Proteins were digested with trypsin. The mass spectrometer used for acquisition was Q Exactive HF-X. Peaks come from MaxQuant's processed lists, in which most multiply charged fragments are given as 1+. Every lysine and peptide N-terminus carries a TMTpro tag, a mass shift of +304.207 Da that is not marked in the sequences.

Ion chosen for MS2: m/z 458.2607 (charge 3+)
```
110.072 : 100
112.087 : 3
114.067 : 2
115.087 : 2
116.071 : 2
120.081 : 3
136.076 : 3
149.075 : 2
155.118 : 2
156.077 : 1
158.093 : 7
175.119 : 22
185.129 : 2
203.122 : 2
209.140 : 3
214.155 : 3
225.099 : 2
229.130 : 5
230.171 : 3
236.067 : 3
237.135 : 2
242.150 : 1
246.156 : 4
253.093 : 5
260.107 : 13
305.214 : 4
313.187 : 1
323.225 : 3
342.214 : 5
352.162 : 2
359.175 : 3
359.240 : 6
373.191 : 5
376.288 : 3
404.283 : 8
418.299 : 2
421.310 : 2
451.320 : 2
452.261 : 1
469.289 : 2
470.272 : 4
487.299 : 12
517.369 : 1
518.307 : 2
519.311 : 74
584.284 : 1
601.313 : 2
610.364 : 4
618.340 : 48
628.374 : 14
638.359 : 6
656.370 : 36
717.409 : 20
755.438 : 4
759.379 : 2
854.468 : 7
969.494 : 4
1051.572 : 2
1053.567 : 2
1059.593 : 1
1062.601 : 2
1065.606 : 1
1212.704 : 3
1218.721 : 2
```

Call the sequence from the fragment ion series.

A neutral mass of 1371.760 Da follows from the precursor at m/z 458.2607 with charge 3+.

Starting from water plus a proton (19.018), the y series reads from the C-terminus:
y1 175.119: +156.101 = R
y2 246.156: +71.037 = A
y3 359.240: +113.084 = L/I
y4 487.299: +128.059 = Q
y5 618.340: +131.041 = M
y6 717.409: +99.069 = V
y7 854.468: +137.059 = H
y8 969.494: +115.026 = D
Delta (MH+ - last y): 403.27 = V with the terminal +304.21

b series | from N-terminus | start H+ (1.007):
b1 404.283: +403.276 = V with the terminal +304.21
b2 519.311: +115.028 = D
b3 656.370: +137.059 = H
b4 755.438: +99.068 = V

Calculated mass 1371.762 Da; matched peptide VDHVMQLAR. Telling L from I takes more than these masses.

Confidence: very high, 99%
Peaks accounted for: 110.07 -> H immonium, 112.09 -> R-NH3 immonium, 158.09 -> y1-NH3, 175.12 -> y1, 185.13 -> LA internal, 209.14 -> HV-CO internal, 214.16 -> QL-CO internal, 225.10 -> DH-CO internal, 229.13 -> y2-NH3, 237.14 -> HV internal, 242.15 -> QL internal, 246.16 -> y2, 253.09 -> DH internal, 260.11 -> MQ internal, 305.21 -> tag ion, 313.19 -> QLA internal, 342.21 -> y3-NH3, 352.16 -> DHV internal, 359.18 -> VMQ internal, 359.24 -> y3, 373.19 -> MQL internal, 376.29 -> a1, 404.28 -> b1, 452.26 -> parent-H2O+++, 469.29 -> y4-H2O, 470.27 -> y4-NH3, 487.30 -> y4, 519.31 -> b2, 601.31 -> y5-NH3, 618.34 -> y5, 628.37 -> a3, 638.36 -> b3-H2O, 656.37 -> b3, 717.41 -> y6, 755.44 -> b4, 854.47 -> y7, 969.49 -> y8